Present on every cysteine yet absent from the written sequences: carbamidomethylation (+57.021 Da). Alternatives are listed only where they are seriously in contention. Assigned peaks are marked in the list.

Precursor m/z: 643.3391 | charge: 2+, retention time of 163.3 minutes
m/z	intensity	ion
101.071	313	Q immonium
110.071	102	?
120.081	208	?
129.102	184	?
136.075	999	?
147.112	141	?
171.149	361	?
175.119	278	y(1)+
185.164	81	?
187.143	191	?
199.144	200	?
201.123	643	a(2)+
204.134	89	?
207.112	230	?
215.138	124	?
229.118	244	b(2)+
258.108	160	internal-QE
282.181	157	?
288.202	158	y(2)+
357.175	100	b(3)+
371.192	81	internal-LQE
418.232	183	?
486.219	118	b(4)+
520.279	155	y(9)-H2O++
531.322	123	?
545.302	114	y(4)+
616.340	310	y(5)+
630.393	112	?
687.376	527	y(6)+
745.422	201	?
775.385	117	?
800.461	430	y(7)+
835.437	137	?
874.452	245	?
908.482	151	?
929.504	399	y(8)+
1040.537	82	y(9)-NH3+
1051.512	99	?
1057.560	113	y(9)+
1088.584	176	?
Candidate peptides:
- DLQELAAQELR, confident
Molecular formula: C54H92N16O20
Monoisotopic mass: 1284.6674 Da
Matched intensity: 48%
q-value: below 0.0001
Protein match: Ankyrin-1 (ank1b, A0A8M9PR23)
Residues: 13-23
Protein's organism: Danio rerio
Order taken from the database: D1-L2, Q8-E9
Further peaks fit a co-eluting peptide: VVTIVEEVVDGK (2+), giving 147.112 (y(1)+) | 199.144 (b(2)+) | 204.134 (y(2)+) | 418.232 (y(4)+) | 775.385 (y(7)+) | 874.452 (y(8)+) | 1088.584 (y(10)+)

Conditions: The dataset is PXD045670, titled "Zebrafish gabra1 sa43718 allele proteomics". The sample under study is from Danio rerio. TCA precipitation, PreOmics iST tryptic digestion, C18 nanoLC (180 min gradient), Q Exactive Plus DDA top10 positive mode, label-free spectral counts. Sample conditions: material: whole brain homogenate. The peptides come from proteins digested with trypsin.